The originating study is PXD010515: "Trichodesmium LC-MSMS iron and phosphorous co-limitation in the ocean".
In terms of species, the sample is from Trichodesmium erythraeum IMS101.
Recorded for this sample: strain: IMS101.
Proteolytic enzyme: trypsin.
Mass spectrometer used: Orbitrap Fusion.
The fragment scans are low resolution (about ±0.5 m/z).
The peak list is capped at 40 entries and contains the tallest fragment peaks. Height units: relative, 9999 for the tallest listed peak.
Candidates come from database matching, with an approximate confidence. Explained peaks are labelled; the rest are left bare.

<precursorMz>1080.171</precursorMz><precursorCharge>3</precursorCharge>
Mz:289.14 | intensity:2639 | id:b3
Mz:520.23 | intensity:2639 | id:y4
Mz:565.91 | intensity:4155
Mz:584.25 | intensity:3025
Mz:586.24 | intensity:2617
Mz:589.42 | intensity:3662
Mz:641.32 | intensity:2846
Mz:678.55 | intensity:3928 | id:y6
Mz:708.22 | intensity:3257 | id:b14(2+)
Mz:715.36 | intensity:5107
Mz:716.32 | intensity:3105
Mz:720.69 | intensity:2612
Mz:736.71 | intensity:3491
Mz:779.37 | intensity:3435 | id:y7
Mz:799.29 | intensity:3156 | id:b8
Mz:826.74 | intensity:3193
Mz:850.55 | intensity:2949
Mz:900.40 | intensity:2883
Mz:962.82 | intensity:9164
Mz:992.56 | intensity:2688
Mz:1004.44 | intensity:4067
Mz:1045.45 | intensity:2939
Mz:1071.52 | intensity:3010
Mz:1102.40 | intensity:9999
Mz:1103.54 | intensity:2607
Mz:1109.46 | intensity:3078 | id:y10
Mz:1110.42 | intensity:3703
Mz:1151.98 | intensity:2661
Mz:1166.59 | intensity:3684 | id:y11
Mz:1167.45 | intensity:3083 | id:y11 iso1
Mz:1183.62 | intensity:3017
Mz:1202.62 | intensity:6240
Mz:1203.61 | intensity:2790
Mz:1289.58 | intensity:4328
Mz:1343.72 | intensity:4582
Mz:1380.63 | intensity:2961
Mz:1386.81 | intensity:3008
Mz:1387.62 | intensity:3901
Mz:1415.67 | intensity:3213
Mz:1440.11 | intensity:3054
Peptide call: AC[+57.0215]GLAGIRPGTAC[+57.0215]EPLM[+15.9949]TTVGSQDTTGPM[+15.9949]TR (good)
Calculated mass: 3237.4887 Da
Explained intensity: 20%
Backbone bonds with an ion: 8 of 30
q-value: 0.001
Protein match: Aconitate hydratase B (Tery_0664, Q118H1)
Species: Trichodesmium erythraeum
Neutral mass: 3237.491 Da
Order not shown by the fragments: A1-G3, L4-R8, P9-E14, P15-V20, S22-D24, T26-G27, P28-R31